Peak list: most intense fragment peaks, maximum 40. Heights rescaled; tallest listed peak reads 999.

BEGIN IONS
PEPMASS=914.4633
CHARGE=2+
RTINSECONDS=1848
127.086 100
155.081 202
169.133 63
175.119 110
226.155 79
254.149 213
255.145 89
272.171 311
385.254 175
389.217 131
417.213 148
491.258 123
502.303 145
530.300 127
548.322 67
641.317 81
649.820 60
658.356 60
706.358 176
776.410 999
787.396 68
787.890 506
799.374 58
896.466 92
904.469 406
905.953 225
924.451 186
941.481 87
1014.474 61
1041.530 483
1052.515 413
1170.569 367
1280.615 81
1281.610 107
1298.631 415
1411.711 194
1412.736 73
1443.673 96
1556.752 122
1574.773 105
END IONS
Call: GPVYLQEHQPMYLPR (99%)
Molecular formula: C84H126N22O22S
Mass error: -0.9 ppm
Intensity explained: 93%
Protein: Alveolin domain containing intermediate filament IMC14 (BN1205_073840, V4YVB5)
Location: 651-665
Taxon: Toxoplasma gondii
Neutral mass: 1826.912 Da
Matched peaks: {"a2": 127.086, "b2": 155.081, "y1": 175.119, "a3": 226.155, "b3": 254.149, "y2-NH3": 255.145, "y2": 272.171, "y3": 385.254, "a4": 389.217, "b4": 417.213, "a5": 502.303, "b5": 530.300, "y4": 548.322, "y10 2+": 649.820, "b6": 658.356, "y11 2+": 706.358, "y6": 776.410, "b7": 787.396, "y12 2+": 787.890, "a8": 896.466, "y7": 904.469, "parent-NH3 2+": 905.953, "b8": 924.451, "y8": 1041.530, "b9": 1052.515, "y9": 1170.569, "b11": 1280.615, "y10-NH3": 1281.610, "y10": 1298.631, "y11": 1411.711, "b12": 1443.673, "b13": 1556.752, "y12": 1574.773}

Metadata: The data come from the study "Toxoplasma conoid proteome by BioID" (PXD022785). Species: Toxoplasma gondii RH. Conditions of this sample: strain: RH Δku80 TATi; material: tachyzoites; treatment: biotin; dose: 150 µM; time: 24 h; medium: ED1 medium in human foreskin fibroblasts; extract: streptavidin pulldown. Proteolysis: trypsin. The peptides were measured on Q Exactive.